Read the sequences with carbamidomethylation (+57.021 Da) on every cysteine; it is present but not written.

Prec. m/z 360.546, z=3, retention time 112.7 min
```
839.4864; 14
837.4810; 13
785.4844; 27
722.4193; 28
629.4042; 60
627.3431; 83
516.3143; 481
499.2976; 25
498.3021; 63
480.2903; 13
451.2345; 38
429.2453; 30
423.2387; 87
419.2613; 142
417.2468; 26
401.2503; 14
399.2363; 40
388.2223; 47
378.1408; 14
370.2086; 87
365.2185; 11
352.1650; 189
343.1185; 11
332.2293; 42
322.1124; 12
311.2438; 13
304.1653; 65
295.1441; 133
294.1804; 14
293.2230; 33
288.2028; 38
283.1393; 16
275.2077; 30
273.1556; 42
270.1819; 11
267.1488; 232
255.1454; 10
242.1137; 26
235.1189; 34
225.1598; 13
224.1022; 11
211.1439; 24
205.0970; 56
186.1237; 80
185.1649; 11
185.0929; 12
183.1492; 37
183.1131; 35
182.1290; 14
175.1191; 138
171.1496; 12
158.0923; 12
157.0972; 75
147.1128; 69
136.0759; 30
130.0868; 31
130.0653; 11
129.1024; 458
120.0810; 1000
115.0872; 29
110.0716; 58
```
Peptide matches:
  FFGVIPSGKK, 99%
Mods: none
Monoisotopic mass: 1078.6175 Da
Share of listed intensity explained: 81%
Bond coverage: 8 of 9
Protein match: Replication factor C subunit 1 (RFC1, P35251)
Location: 6-15
Taxon: Homo sapiens
Measured neutral mass: 1078.616 Da
Ion assignments:
imm F: 120.0810
y1-H2O: 129.1024
y1-NH3: 130.0868
y1: 147.1128
int GV: 157.0972
int IP-CO: 183.1492
int PS: 185.0929
int GK: 186.1237
int FG: 205.0970
int IP: 211.1439
int PSG-H2O: 224.1022
int PSG: 242.1137
int SGK-H2O: 255.1454
a2: 267.1488
int GVI: 270.1819
int SGK: 273.1556
y2: 275.2077
b2: 295.1441
int FGV: 304.1653
y3: 332.2293
b3: 352.1650
int PSGK: 370.2086
y4-H2O: 401.2503
int FGVI: 417.2468
y4: 419.2613
a4: 423.2387
b4: 451.2345
y5-H2O: 498.3021
y5: 516.3143
y6: 629.4042
y8: 785.4844

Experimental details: The material is from Homo sapiens. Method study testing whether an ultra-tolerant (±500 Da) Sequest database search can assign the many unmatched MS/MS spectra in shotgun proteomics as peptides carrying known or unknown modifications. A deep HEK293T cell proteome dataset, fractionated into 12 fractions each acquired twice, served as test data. Conditions of this sample: strain: HEK293T; material: cells; method: Q Exactive, data-dependent MS/MS. Digestion of the proteins employed trypsin. Fragmentation by HCD.